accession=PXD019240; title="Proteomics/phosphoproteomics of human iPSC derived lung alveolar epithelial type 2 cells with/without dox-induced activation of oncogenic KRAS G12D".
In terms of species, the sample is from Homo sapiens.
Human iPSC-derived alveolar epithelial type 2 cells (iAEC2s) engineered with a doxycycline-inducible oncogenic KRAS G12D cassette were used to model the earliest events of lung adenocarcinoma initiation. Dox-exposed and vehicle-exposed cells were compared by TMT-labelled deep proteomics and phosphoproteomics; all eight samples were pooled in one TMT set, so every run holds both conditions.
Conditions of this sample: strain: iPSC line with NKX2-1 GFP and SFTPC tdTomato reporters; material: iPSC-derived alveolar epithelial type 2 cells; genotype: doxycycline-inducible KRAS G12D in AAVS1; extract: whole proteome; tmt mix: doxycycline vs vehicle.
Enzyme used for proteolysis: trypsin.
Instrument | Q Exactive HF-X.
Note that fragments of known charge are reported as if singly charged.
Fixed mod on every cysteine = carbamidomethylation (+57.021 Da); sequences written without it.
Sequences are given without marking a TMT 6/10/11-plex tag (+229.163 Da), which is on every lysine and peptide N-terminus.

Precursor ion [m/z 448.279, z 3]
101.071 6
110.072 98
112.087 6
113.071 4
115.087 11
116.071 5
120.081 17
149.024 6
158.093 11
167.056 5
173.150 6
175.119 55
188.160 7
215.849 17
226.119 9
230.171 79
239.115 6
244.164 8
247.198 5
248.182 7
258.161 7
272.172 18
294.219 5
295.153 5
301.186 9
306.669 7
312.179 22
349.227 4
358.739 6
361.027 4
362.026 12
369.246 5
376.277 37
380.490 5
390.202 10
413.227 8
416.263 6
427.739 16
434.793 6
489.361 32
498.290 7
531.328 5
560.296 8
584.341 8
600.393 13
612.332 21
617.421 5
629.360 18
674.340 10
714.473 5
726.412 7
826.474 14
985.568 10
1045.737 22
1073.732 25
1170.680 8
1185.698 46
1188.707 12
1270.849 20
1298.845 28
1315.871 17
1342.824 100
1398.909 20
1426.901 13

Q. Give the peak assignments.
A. y1 +K 376.277, y2 +L 489.361, y3 +Q 617.421, y4 +P 714.473, b2(2+) +RE 258.161, b3 +N 629.360, b4 +P 726.412, b5(2+) +Q 427.739, y3-NH3 600.393, y4-NH3(2+) 349.227, b2-NH3 498.290, b3-NH3 612.332, b3-NH3(2+) 306.669, prec 1342.824, Q immonium 101.071, R-NH3 immonium 112.087, intact tag 230.171

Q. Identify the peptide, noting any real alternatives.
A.
1) RENPQLK | 0.99